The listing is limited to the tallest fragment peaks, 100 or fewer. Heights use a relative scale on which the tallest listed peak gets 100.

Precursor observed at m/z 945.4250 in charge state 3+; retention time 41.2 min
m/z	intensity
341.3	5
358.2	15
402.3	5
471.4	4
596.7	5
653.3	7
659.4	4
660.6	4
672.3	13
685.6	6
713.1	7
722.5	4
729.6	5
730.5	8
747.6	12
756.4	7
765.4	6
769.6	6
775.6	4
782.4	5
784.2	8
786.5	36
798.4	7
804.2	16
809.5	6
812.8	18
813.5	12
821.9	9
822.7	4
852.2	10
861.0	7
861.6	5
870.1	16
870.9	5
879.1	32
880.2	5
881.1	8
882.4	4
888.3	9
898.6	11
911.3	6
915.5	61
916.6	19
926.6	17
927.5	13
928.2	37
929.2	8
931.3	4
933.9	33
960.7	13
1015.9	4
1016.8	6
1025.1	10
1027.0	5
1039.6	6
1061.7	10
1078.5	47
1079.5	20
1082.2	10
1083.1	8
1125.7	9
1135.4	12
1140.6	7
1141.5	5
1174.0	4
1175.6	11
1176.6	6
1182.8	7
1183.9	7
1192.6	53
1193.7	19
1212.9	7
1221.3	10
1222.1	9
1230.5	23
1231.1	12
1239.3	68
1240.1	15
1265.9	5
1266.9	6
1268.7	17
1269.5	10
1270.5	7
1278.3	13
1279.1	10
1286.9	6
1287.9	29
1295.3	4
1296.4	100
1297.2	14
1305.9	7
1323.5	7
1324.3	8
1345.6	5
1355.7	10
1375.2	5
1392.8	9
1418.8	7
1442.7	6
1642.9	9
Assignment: TSDFDSEKETQSSSLNYENSNLNPK
Confidence: near certain
Close rivals: none
Chemical formula: C117H180N32O50; Calculated mass: 2833.2526 Da; Precursor mass error: +0.2 ppm; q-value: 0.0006; Source protein: Chromosomal replication initiator protein DnaA (dnaA, A0A1M6C5L5); Residues: 101-125; Taxon: Butyrivibrio fibrisolvens; Observed mass: 2833.253 Da; Residues the ladder does not order: T1-S2, D3-D5, K8-E9, P24-K25
Fragment annotation: [(341.3, "y3-NH3"), (358.2, "y3"), (471.4, "y4"), (653.3, "b6"), (672.3, "y6"), (765.4, "b14++"), (782.4, "b7"), (786.5, "y7"), (812.8, "b15-H2O++"), (821.9, "b15++"), (870.1, "b16-H2O++"), (879.1, "b16++"), (898.6, "y16++"), (915.5, "y8"), (916.6, "y8 isotope"), (960.7, "b17++"), (1025.1, "b18++"), (1027.0, "y18++"), (1078.5, "y9"), (1079.5, "y9 isotope"), (1082.2, "b19++"), (1125.7, "b20++"), (1135.4, "y20++"), (1140.6, "b10"), (1141.5, "b10 isotope"), (1175.6, "y10-NH3"), (1176.6, "y10-NH3 isotope"), (1192.6, "y10"), (1193.7, "y10 isotope"), (1239.3, "b22++"), (1268.7, "b11"), (1269.5, "b11 isotope"), (1296.4, "b23++"), (1323.5, "y23++"), (1355.7, "b12"), (1392.8, "y12"), (1442.7, "b13"), (1642.9, "b15")]

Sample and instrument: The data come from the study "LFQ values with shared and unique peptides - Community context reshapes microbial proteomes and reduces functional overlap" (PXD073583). Experimental condition: medium: YCFA medium. Digest: trypsin. Fragmentation was done with CID. Fragments were measured at unit resolution, so match them within 0.5 m/z.